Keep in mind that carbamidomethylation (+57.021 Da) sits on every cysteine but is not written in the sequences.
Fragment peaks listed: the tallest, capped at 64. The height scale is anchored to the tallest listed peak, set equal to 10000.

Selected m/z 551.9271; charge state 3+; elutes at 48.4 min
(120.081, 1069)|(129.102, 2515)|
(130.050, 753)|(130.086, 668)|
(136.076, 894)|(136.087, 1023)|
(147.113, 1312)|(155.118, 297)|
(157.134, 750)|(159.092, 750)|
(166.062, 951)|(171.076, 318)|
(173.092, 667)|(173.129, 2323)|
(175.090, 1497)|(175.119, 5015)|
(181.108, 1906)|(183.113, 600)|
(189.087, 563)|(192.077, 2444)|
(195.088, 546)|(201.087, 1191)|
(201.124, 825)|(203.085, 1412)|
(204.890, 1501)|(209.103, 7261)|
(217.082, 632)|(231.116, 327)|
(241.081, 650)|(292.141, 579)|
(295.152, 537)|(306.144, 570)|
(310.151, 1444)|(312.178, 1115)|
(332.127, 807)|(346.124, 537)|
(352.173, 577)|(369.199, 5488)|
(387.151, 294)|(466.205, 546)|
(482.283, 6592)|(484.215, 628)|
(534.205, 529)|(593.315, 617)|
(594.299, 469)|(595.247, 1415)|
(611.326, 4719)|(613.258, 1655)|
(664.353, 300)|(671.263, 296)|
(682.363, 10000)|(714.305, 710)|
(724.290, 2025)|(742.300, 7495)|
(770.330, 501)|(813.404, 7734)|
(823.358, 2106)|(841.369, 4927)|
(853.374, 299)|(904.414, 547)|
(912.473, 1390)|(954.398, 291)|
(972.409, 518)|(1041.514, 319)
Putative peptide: AHTSSEEVMAELGHR
Probability correct: 99%
PTMs: none
Molecular formula: C67H108N22O25S
Precursor mass error: +1.1 ppm
Measured neutral mass: 1652.759 Da
Specificity: one end was not made by the enzyme
Residues the ladder does not order: A1-H2
Fragment annotation: 682.363 is y6, 813.404 is y7, 742.300 is b7, 209.103 is b2, 482.283 is y4, 369.199 is y3, 175.119 is y1, 841.369 is b8, 611.326 is y5, 823.358 is b8-H2O, 724.290 is b7-H2O, 181.108 is a2, 613.258 is b6, 175.090 is internal-MA-CO, 310.151 is b3, 595.247 is b6-H2O, 203.085 is internal-MA, 912.473 is y8, 201.087 is internal-AE, 312.178 is y2, 332.127 is internal-MAE, 714.305 is a7, 173.092 is internal-AE-CO, 217.082 is internal-SE, 484.215 is b5, 593.315 is y5-H2O, 292.141 is b3-H2O, 352.173 is y3-NH3, 189.087 is internal-TS, 195.088 is internal-GH, 466.205 is b5-H2O, 295.152 is y2-NH3, 346.124 is internal-SEE, 972.409 is b9, 594.299 is y5-NH3, 231.116 is internal-VM, 1041.514 is y9, 171.076 is internal-TS-H2O, 664.353 is y6-H2O, 954.398 is b9-H2O

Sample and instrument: Proteolysis was carried out with trypsin. Tandem mass spectra were obtained on Q Exactive.